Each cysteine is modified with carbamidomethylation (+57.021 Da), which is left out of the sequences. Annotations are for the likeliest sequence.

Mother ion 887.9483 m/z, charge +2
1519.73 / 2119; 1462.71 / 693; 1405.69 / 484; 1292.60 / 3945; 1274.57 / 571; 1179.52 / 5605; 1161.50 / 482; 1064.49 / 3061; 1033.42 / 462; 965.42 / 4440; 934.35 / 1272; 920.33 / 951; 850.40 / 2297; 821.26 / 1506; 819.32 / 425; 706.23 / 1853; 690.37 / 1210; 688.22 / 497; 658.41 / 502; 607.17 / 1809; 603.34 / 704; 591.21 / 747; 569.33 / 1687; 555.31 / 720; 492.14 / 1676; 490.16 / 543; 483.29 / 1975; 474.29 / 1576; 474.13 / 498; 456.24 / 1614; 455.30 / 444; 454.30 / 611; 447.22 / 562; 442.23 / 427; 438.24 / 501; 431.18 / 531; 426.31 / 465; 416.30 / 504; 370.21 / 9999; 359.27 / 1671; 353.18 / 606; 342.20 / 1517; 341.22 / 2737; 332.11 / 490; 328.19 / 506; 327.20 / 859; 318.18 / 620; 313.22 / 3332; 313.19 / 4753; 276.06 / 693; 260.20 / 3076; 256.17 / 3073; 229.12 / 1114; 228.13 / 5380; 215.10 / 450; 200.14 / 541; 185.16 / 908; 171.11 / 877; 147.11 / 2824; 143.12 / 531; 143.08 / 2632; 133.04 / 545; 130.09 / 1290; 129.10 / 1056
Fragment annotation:
* 129.10 = y1-18
* 130.09 = y1-17
* 133.04 = Imm-C(cam)
* 143.08 = b1
* 143.12 = int(IG-28)
* 147.11 = y1
* 171.11 = int(IG)
* 215.10 = int(DV)
* 228.13 = int(IGG)
* 229.12 = int(LD)
* 256.17 = b2
* 260.20 = y2
* 276.06 = int(DC)
* 313.19 = b3
* 328.19 = int(LDV)
* 332.11 = int(SED)
* 341.22 = int(IGGL)
* 342.20 = int(LLD)
* 359.27 = y3
* 370.21 = b4
* 431.18 = int(SEDV)
* 455.30 = a5
* 474.29 = y4
* 483.29 = b5
* 490.16 = int(DVDC)
* 492.14 = int(DCSE)
* 603.34 = y5
* 690.37 = y6
* 850.40 = y7
* 965.42 = y8
* 1064.49 = y9
* 1179.52 = y10
* 1292.60 = y11
* 1405.69 = y12
* 1462.71 = y13
* 1519.73 = y14
Candidate peptides:
1. [+43.0058]-VIGGLLDVDCSEDVIK | 0.99
Calculated monoisotopic mass: 1773.8819 Da
Bonds covered: 15 of 15
Protein's organism: Homo sapiens
Precursor neutral mass: 1773.882 Da
Order taken from the database: none

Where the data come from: The sample was sourced from Homo sapiens. Experimental condition: clinical group: histologically normal; time: adult; material: monocytes; extract: basic reversed-phase peptide fractionation; method: basic reversed-phase fractionation, LTQ Orbitrap Elite; fraction: 13. Fragmentation was done with HCD.